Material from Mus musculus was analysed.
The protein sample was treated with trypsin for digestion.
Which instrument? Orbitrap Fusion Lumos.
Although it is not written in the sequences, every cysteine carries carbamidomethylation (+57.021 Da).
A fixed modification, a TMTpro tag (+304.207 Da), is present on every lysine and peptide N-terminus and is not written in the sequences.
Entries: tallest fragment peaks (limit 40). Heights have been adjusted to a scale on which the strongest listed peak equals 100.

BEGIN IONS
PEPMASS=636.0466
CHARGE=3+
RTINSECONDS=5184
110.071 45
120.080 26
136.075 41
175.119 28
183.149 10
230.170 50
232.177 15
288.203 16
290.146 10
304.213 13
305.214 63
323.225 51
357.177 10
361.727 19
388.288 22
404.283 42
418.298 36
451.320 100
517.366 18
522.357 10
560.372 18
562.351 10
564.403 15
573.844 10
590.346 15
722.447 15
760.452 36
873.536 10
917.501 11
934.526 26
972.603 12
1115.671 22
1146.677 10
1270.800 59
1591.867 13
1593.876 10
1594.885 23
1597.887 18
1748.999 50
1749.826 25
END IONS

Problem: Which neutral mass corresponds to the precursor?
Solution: Subtract 1.00728 from the m/z and multiply the result by 3: 1905.118 Da.

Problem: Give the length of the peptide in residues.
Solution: A total of 11 residues.

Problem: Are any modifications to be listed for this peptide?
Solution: No, none to report.

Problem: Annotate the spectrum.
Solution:
- y1 +K, 451.320
- y2^2+ +R, 304.213
- y3 +D, 722.447
- y3^2+, 361.727
- y5 +PD, 934.526
- y7 +LV, 1146.677
- y7^2+, 573.844
- b1 +V, 404.283
- b2 +L, 517.366
- b4 +QD, 760.452
- b5 +L, 873.536
- b6 +V, 972.603
- y5-NH3, 917.501
- LQD internal, 357.177
- whole tag, 305.214

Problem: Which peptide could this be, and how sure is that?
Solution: VLQDLVPDDRK (confident, 99%)

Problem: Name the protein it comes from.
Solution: Zinc finger protein 512 (Znf512, Q69Z99), residues 369 to 379 (other genes whose proteins hold it: 1).

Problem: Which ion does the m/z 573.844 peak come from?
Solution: The annotation at m/z 573.844 is y7^2+, which stands for the last 7 residues (LVPDDRK), charge 2+.

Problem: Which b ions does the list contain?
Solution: b1, b2, b4, b5 and b6.

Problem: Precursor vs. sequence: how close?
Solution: Taking 636.0466 as the calculated m/z, the error equals 0.0 ppm.